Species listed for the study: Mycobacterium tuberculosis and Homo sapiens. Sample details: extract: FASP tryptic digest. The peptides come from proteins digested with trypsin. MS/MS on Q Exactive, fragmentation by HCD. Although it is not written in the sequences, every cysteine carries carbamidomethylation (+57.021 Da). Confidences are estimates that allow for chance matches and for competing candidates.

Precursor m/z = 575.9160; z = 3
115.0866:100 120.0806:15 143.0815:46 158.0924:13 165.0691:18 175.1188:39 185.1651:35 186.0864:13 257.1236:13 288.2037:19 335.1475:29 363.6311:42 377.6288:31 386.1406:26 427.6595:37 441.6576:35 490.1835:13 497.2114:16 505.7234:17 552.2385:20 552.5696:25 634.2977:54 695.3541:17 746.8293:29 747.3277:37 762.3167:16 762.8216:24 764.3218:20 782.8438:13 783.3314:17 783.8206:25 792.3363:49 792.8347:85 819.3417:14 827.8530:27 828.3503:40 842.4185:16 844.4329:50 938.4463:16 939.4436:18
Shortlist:
#1 AAGGAVCEQPLGLECR with a calcium ion in place of two protons (+37.947 Da) (unlocalised), 40%
Explained peaks:
* 175.1188 = y1
* 335.1475 = y2
* 634.2977 = y5
* 844.4329 = y7
* 792.3363 = y14^2+
* 827.8530 = y15^2+
* 552.2385 = y15^3+
* 143.0815 = b2
* 257.1236 = b4
* 158.0924 = y1-17
* 783.3314 = y14-18^2+
* 783.8206 = y14-17^2+
* 819.3417 = y15-17^2+
* 115.0866 = a2
* 186.0864 = int. AGG
* 552.5696 = y15^3+ isotope
* 792.8347 = y14^2+ isotope
* 828.3503 = y15^2+ isotope